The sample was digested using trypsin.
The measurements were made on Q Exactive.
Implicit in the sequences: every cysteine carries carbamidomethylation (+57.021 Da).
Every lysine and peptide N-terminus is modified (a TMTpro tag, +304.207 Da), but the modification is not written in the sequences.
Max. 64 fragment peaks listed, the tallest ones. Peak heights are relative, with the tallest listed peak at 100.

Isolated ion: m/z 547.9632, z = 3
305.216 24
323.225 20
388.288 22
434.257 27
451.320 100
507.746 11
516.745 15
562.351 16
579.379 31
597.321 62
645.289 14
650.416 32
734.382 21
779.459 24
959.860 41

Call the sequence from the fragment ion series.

A precursor at m/z 547.9632 with charge 3+ means a neutral mass of 1640.868 Da.

y fragments, read from the C-terminus, starting with one water and one proton (19.018):
y1 451.320: +432.302 = K(+304.21)
y2 579.379: +128.059 = Q
y3 650.416: +71.037 = A
y4 779.459: +129.043 = E
Final y -> MH+: 862.42 = a gap that this step does not resolve

In the b series, reading runs from the N-terminus and begins at a proton (1.007):
b1 434.257: +433.250 = E with the terminal +304.21
b2 597.321: +163.064 = Y
b3 734.382: +137.061 = H

The complement of y 779.459 lies 129.04 from b 734.382: E

It matches EYHEEAQK, which is 1640.866 Da by calculation.

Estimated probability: 99%
Fragment ions:
451.32 → y(1)
579.38 → y(2)
650.42 → y(3)
779.46 → y(4)
434.26 → b(1)
597.32 → b(2)
734.38 → b(3)
562.35 → y(2)-17
305.22 → whole tag